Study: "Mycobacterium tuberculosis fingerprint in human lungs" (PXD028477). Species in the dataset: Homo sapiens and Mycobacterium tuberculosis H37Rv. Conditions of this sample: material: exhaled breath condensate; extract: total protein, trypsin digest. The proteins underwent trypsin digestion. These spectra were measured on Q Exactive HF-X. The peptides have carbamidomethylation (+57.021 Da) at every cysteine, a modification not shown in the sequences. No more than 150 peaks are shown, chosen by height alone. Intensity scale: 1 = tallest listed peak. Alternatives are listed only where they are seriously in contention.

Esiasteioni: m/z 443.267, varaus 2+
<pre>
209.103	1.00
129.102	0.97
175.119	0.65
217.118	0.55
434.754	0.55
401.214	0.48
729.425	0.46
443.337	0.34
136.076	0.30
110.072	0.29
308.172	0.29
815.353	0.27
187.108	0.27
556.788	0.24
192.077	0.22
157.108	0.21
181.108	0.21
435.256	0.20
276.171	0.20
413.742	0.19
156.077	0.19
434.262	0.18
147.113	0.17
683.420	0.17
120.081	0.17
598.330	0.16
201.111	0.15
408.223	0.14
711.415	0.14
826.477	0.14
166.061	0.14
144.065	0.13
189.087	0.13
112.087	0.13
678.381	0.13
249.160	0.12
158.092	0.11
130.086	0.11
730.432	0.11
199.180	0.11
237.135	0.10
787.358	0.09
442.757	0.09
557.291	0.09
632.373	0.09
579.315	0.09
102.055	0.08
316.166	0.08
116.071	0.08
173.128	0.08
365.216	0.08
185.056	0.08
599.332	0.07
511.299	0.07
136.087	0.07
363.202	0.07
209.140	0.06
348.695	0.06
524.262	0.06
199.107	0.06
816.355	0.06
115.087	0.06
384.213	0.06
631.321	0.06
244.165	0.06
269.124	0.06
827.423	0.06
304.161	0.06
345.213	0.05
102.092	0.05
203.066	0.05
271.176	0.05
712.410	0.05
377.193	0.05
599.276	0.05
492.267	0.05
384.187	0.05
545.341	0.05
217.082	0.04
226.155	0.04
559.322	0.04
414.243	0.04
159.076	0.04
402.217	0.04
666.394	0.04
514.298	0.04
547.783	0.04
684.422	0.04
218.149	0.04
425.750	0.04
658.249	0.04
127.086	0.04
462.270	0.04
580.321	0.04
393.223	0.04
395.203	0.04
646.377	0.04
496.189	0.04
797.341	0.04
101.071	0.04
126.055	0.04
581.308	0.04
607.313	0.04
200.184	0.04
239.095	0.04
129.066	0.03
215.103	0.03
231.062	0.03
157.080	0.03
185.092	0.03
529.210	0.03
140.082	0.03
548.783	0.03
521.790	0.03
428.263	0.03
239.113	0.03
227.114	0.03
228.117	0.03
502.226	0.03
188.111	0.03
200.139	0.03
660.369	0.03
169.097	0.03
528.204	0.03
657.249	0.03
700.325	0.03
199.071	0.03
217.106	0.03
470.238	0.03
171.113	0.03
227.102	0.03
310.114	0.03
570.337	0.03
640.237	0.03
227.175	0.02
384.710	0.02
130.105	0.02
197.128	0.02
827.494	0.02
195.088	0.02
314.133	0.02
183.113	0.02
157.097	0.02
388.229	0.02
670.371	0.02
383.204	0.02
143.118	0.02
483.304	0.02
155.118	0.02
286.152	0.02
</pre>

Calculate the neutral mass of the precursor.
884.519 Da, obtained as 2 × (m/z − 1.00728).

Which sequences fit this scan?
RPGSISIR, 95%

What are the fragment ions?
y1 +R 175.119
y6 632.373
y7 +P 729.425
y7^2 365.216
b5 511.299
b6 +S 598.330
b7 +I 711.415
y1-H2O 157.108
y1-NH3 158.092
y2-NH3 271.176
b2-NH3 237.135
b6-NH3 581.308
a5 483.304
a6 570.337
a7 683.420
precursor-H2O^2 434.262
precursor-NH3^2 434.754
immonium R-NH3 112.087
precursor-NH3^2 13C 435.256
b6 13C 599.332
a7 13C 684.422
y7 13C 730.432

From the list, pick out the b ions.
b5, b6 and b7.

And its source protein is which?
Uncharacterized protein (ERS007657_02831, A0A0T9BXL5, Mycobacterium tuberculosis), residues 39 to 46.

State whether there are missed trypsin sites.
No site was missed.